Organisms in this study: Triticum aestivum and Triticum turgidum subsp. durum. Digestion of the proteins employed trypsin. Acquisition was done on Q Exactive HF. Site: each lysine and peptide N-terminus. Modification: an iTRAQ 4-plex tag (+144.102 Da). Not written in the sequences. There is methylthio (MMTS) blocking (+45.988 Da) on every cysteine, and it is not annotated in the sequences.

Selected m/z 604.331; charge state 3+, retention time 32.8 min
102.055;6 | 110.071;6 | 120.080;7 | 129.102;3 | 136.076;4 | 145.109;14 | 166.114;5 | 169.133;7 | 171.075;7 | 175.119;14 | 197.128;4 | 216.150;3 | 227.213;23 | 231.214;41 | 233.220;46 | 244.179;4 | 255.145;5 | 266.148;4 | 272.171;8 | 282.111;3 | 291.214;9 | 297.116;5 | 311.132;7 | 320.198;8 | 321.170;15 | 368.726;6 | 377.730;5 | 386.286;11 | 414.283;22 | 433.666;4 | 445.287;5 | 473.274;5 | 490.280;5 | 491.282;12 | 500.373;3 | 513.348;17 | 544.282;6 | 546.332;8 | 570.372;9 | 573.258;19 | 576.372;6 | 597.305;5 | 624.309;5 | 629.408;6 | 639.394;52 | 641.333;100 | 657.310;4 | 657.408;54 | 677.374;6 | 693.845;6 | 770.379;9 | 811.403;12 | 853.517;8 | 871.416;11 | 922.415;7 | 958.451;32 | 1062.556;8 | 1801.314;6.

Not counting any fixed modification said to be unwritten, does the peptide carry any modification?
Nope.

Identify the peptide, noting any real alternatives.
1) VGIVGSPVSTEPGNTPR 0.99

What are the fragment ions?
102.06 imm. E | 145.11 tag ion | 169.13 PV-CO internal | 175.12 y1 | 197.13 PV internal | 244.18 b1 | 255.15 y2-NH3 | 272.17 y2 | 321.17 y6++ | 386.29 a3 | 414.28 b3 | 513.35 b4 | 544.28 y5 | 570.37 b5 | 624.31 y6-NH3 | 629.41 a6 | 639.39 b6-H2O | 641.33 y6 | 657.41 b6 | 770.38 y7 | 853.52 b8 | 871.42 y8 | 958.45 y9